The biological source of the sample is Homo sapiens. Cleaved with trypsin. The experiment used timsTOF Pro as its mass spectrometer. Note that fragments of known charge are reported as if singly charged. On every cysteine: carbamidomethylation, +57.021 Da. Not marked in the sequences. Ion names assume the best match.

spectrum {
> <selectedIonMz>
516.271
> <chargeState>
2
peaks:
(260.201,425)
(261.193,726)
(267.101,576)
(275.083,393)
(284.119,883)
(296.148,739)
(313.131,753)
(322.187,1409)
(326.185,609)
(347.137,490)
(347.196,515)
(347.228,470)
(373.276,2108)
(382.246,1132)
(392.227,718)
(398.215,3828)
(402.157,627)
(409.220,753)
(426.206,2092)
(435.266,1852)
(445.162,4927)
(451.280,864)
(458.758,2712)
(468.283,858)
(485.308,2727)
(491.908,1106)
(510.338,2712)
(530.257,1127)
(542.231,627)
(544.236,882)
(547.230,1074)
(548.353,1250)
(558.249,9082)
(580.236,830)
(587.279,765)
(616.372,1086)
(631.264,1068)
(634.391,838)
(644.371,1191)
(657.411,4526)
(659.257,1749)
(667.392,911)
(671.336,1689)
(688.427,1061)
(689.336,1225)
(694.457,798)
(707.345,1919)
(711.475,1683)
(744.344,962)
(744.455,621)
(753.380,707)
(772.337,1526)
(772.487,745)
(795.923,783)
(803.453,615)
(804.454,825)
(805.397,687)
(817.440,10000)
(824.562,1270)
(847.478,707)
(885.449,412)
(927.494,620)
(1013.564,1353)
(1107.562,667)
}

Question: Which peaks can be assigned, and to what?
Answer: 260.201 [y2], 373.276 [y3], 510.338 [y4], 657.411 [y5], 817.440 [y6], 409.220 [y6²⁺], 458.758 [y7²⁺], 659.257 [b5], 772.337 [b6], 347.137 [a3], 631.264 [a5], 744.344 [a6], 398.215 [internal FHL], 445.162 [internal CFH], 558.249 [internal CFHL]

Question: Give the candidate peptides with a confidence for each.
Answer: DVCFHLLK
Chance of being right: 99%
Alternative assignments: -

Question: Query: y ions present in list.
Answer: y2, y3, y4, y5, y6 and y7.